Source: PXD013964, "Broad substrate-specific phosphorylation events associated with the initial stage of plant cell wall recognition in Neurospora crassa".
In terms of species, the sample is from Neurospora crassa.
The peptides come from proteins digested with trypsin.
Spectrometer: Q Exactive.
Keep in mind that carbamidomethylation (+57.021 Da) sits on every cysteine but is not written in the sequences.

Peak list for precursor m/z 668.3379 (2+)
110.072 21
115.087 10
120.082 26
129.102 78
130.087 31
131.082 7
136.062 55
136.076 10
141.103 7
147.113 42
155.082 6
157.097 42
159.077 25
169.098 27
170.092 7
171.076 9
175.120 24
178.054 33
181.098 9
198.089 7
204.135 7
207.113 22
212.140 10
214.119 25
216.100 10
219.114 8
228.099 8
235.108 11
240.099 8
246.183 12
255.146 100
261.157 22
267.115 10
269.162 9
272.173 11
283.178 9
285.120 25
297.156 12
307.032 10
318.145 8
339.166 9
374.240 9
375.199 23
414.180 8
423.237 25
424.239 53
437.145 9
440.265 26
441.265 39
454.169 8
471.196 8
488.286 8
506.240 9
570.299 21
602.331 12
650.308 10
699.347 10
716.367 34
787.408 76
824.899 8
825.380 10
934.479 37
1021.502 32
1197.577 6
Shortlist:
#1 VGGTSFANNNGAVK	firm, 99%
PTMs: none
Chemical formula: C56H90N18O20
Precursor mass error: +2.5 ppm
Matched intensity: 38%
Bond coverage: 11 of 13
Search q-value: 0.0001
Protein: Protein ras-1 (ras-1, P22126)
Organism: Neurospora crassa
Residues the ladder does not order: V1-G2, G11-A12
Explained peaks: 120.082 Imm-F, 129.102 a2, 130.087 y1-17, 147.113 y1, 157.097 b2, 198.089 internal GGT-18, 214.119 b3, 216.100 internal GGT, 246.183 y2, 297.156 b4-18, 374.240 y4, 488.286 y5, 602.331 y6, 699.347 y7-17, 716.367 y7, 787.408 y8, 934.479 y9, 1021.502 y10